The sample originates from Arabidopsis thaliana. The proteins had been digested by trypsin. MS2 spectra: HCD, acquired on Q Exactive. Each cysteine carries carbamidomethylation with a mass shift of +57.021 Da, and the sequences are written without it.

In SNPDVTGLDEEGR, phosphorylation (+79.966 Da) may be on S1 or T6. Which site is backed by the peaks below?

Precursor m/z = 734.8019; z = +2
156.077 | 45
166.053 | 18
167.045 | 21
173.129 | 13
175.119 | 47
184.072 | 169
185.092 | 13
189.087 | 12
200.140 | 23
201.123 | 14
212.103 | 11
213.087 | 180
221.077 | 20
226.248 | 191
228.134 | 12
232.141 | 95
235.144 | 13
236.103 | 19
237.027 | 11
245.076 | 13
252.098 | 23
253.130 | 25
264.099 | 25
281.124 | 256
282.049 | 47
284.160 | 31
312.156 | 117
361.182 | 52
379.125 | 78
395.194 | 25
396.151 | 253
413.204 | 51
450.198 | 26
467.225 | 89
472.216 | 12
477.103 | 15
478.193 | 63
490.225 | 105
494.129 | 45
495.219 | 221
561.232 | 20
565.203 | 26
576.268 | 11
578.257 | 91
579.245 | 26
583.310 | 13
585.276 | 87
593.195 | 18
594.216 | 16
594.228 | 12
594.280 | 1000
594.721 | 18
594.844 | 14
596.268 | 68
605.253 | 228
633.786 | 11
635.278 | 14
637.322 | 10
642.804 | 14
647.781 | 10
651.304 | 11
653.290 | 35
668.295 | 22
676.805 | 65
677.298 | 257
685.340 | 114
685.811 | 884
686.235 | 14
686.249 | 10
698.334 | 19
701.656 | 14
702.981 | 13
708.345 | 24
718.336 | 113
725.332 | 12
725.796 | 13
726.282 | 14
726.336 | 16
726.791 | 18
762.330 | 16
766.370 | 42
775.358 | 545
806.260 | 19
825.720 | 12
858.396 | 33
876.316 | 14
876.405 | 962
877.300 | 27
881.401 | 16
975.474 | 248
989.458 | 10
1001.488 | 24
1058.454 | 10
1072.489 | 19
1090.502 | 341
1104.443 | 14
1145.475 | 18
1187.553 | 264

The location is S1: S[+79.9663]NPDVTGLDEEGR. It is S1, and not T6, that fits y11 2+ at 594.280, y8 at 876.405 and y10 at 1090.502.

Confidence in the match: high
Interpreted peaks:
VT-CO internal 173.13
y1 175.12
b2-H3PO4 184.07
PD-CO internal 185.09
VT internal 201.12
NP internal 212.10
PD internal 213.09
y2 232.14
DE internal 245.08
b3-H3PO4 281.12
b2 282.05
PDV internal 312.16
y3 361.18
b4-H3PO4 396.15
PDVT internal 413.20
y4-H2O 472.22
b4-NH3 477.10
y4 490.23
b4 494.13
b5-H3PO4 495.22
a5 565.20
PDVTGL internal 583.31
y11-H2O 2+ 585.28
b5 593.20
y11 2+ 594.28
b6-H3PO4 596.27
y5 605.25
y12 2+ 651.30
b7-H3PO4 653.29
parent-H3PO4 2+ 685.81
y6 718.34
parent-H2O 2+ 725.80
parent-NH3 2+ 726.28
b8-H3PO4 766.37
y7 775.36
y8-H2O 858.40
y8 876.41
b9-H3PO4 881.40
y9 975.47
y10-H2O 1072.49
y10 1090.50
y11 1187.55